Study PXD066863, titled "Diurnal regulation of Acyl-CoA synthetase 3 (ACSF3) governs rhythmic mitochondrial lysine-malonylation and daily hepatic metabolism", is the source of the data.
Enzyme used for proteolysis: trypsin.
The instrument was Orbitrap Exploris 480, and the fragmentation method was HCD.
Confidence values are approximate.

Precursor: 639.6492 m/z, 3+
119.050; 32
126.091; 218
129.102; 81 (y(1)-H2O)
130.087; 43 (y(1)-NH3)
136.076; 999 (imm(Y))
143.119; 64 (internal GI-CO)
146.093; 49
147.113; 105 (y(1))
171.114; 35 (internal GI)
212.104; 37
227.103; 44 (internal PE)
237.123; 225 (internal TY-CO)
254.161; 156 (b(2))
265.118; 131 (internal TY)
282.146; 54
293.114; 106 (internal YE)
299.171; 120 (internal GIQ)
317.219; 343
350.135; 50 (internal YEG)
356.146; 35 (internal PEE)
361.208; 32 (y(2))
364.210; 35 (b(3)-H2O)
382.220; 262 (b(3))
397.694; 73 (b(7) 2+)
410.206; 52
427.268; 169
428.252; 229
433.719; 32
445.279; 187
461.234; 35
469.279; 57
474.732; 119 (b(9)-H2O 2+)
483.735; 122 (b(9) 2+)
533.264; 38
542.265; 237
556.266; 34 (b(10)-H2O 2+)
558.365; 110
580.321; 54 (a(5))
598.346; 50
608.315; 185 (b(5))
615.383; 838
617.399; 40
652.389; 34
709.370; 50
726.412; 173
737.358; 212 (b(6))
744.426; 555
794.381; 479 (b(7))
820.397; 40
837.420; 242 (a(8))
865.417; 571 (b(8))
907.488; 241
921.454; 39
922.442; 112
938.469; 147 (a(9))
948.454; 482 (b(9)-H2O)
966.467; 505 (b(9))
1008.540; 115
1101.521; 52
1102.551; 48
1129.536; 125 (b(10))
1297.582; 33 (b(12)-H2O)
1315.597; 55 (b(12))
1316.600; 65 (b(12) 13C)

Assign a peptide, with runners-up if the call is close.
RPQPEEGATYEGIQK(mal)K (prob. 0.99)

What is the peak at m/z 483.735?
The signal at m/z 483.735 is annotated b(9) 2+: the first 9 residues (RPQPEEGAT), charge 2+.

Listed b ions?
b2, b3, b5, b6, b7, b8, b9, b10 and b12.

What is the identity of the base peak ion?
m/z 136.076 is imm(Y): the immonium ion of tyrosine.

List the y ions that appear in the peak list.
y1 and y2.